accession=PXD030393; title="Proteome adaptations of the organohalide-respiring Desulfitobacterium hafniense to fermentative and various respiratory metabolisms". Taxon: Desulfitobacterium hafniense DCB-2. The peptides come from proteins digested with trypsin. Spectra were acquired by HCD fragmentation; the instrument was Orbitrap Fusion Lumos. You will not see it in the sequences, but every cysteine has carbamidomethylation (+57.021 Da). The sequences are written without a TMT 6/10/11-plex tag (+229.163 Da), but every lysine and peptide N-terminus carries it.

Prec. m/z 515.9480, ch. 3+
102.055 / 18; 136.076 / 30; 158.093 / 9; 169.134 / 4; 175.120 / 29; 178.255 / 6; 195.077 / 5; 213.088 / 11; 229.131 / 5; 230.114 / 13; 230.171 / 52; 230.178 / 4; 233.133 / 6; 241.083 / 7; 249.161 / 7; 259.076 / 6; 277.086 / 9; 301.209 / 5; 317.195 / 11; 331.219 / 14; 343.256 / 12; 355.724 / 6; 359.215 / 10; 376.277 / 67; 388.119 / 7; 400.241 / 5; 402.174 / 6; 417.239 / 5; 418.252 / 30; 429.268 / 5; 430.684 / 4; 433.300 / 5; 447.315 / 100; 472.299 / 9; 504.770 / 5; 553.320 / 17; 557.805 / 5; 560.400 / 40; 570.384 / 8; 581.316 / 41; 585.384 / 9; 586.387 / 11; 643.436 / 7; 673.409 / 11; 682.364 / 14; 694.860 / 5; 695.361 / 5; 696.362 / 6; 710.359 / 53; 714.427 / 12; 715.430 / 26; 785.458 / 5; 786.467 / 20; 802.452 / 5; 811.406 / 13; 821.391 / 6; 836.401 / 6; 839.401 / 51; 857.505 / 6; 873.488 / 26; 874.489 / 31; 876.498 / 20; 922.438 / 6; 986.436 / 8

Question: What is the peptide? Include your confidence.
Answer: TSYEEM[Oxidation]LAK
Certainty: high, 99%

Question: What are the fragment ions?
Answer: 447.315: y2+, 376.277: y1+, 710.359: b4+, 230.171: tag ion, 839.401: b5+, 581.316: b3+, 560.400: y3+, 136.076: imm(Y), 418.252: b2+, 102.055: imm(E), 553.320: a3+, 682.364: a4+, 331.219: b1+, 811.406: a5+, 277.086: internal EM[Oxidation], 986.436: b6+, 643.436: y4-CH4SO+, 821.391: b5-H2O+, 922.438: b6-CH4SO+, 259.076: internal EM[Oxidation]-H2O, 400.241: b2-H2O+

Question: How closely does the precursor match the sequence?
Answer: By calculation the m/z is 515.9460, which means an error of +3.9 ppm.